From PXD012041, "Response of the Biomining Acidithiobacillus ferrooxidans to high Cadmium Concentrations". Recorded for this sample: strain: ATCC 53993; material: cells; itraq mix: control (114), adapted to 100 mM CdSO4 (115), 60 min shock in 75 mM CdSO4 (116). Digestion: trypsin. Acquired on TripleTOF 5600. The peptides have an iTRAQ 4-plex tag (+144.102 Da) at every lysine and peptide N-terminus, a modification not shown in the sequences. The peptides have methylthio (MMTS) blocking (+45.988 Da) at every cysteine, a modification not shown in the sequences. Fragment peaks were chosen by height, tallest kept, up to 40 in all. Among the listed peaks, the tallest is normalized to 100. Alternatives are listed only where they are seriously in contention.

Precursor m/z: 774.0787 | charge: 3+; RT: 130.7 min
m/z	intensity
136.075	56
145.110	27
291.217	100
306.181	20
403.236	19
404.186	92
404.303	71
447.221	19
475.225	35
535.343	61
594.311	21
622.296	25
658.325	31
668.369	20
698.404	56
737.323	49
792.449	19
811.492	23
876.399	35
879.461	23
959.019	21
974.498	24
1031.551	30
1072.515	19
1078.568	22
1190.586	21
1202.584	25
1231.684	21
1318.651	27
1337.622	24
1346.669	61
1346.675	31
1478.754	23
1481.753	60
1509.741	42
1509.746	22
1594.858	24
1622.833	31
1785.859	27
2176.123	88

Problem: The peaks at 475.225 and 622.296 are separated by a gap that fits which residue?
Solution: The two peaks differ by 147.071; this matches phenylalanine (F), residue mass 147.068.

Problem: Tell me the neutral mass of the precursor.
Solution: Evaluating 3 × (m/z − 1.00728) gives 2319.214 Da.

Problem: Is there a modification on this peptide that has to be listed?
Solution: No, none.

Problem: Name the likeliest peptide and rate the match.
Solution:
* SGDAFDRPVTVGYLYMLK	secure

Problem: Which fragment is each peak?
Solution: y1 291.217; y2 404.303; y3 535.343; y4 698.404; y5 811.492; y9 1231.684; y12++ 792.449; y15++ 959.019; b3 404.186; b4 475.225; b5 622.296; b6 737.323; b7++ 447.221; b10 1190.586; b12 1346.675; b13 1509.746; b14 1622.833; b15 1785.859; b7-NH3 876.399; b9-NH3 1072.515; a13 1481.753; immonium Y 136.075; cleaved tag 145.110

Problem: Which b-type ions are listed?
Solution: b3, b4, b5, b6, b7, b10, b12, b13, b14 and b15.

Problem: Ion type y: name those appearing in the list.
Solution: y1, y2, y3, y4, y5, y9, y12 and y15.

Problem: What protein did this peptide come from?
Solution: DNA-directed RNA polymerase subunit beta (rpoB, B5ELX2), residues 1236 to 1253.

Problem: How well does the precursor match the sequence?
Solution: Expected m/z 774.0798; deviation -1.5 ppm.